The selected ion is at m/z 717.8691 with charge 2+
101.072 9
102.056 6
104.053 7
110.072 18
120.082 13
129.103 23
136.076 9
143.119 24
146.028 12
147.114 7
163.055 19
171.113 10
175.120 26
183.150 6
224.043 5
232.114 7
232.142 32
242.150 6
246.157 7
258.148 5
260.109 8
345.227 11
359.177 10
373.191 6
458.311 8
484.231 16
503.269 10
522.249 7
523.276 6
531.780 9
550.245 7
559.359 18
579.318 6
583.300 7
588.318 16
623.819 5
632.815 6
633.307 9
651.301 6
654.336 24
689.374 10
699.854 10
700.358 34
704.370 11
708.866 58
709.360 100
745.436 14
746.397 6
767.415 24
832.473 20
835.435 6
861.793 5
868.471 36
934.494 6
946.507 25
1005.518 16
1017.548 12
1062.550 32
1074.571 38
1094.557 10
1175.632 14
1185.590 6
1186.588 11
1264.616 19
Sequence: QMIGHTLAVHDGR
Match confidence: tentative, 50%
Could also be: QMIGHTIAVHDGR, tentative, 50%
Observed mass: 1433.724 Da
Matched peaks, taking the likeliest candidate: 175.120 = y1, 232.142 = y2, 484.231 = y4, 583.300 = y5, 654.336 = y6, 767.415 = y7, 868.471 = y8, 1005.518 = y9, 503.269 = y9 2+, 1062.550 = y10, 531.780 = y10 2+, 1175.632 = y11, 588.318 = y11 2+, 260.109 = b2, 373.191 = b3, 523.276 = y10-NH3 2+, 579.318 = y11-H2O 2+, 550.245 = b5-NH3, 651.301 = b6-NH3, 934.494 = b9-NH3, 1185.590 = b11-H2O, 1186.588 = b11-NH3, 101.072 = a1, 232.114 = a2, 708.866 = precursor-H2O 2+, 709.360 = precursor-NH3 2+, 143.119 = int(IG-CO), 171.113 = int(IG), 104.053 = M immonium, 110.072 = H immonium

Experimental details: Organism of origin: Desulfofundulus sp. TPOSR. Conditions of this sample: strain: TPOSR (DSM 110707); genome: GCF_011393055.1; material: cells; treatment: lactate (20 mM) as electron donor; time: mid-exponential phase. enzyme=trypsin. Tandem mass spectra were obtained on Orbitrap Exploris 480 by means of HCD fragmentation.